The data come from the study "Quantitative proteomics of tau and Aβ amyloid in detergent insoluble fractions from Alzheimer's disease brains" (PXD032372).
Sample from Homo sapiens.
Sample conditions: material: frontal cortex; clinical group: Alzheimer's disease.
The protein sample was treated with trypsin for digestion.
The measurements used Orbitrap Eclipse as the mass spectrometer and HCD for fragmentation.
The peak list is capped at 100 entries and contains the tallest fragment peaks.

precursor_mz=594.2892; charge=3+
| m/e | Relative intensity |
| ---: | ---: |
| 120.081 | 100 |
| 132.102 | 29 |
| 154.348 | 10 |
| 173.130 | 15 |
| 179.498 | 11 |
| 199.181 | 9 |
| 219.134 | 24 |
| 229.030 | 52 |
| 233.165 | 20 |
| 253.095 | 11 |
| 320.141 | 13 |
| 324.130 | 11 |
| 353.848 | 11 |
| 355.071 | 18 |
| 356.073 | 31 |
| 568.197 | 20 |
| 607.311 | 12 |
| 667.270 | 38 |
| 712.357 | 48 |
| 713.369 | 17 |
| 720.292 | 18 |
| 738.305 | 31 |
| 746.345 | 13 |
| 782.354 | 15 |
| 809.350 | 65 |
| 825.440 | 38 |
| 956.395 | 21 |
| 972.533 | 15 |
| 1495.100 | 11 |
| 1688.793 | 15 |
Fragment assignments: 120.08 immonium F, 809.35 b(8)+, 712.36 y(7)+, 667.27 b(6)+, 825.44 y(8)+, 738.31 b(7)+, 132.10 y(1)+, 219.13 y(2)+, 956.40 b(9)+, 568.20 b(5)+, 720.29 b(7)-H2O+, 972.53 y(9)+, 746.35 b(14)++, 253.10 int. DH, 324.13 b(3)+
Proposed peptide: EGHEDVAAFLLDHGASL [very high]
Theoretical neutral mass: 1779.8428 Da | From protein: Ankyrin-3 (ANK3, Q12955) | Location: 542-558 | Specificity: one end was not made by the enzyme